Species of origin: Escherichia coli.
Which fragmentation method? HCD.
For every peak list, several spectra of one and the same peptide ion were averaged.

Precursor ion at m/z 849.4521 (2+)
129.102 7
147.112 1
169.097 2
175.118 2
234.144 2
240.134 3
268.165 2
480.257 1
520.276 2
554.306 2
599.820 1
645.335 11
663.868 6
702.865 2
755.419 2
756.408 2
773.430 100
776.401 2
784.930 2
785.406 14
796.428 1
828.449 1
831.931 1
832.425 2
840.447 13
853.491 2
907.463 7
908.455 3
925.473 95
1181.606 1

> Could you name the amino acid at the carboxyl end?
Lysine (K).

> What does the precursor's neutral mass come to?
That works out to 1696.890 Da: (m/z − 1.00728) × 2.

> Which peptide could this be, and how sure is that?
ELEKPGRDPRPEFK
How sure: 99%

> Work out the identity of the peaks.
773.430: y6, 925.473: b8, 840.447: precursor-H2O++, 907.463: b8-H2O, 129.102: y1-H2O, 663.868: y11++, 908.455: b8-NH3, 784.930: y13++, 520.276: y4, 755.419: y6-H2O, 756.408: y6-NH3, 776.401: b13++, 702.865: b12++, 599.820: y10++, 480.257: internal PRPE, 147.112: y1, 1181.606: y10-NH3

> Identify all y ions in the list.
y1, y4, y6, y10, y11 and y13.

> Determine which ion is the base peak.
m/z 773.430 is labelled y6, which refers to the last 6 residues (PRPEFK), charge 1+.

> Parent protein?
Protein YhgF (yhgF, P46837), residues 621 to 634.

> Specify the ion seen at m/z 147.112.
That peak, m/z 147.112, is y1: the last residue (K), charge 1+.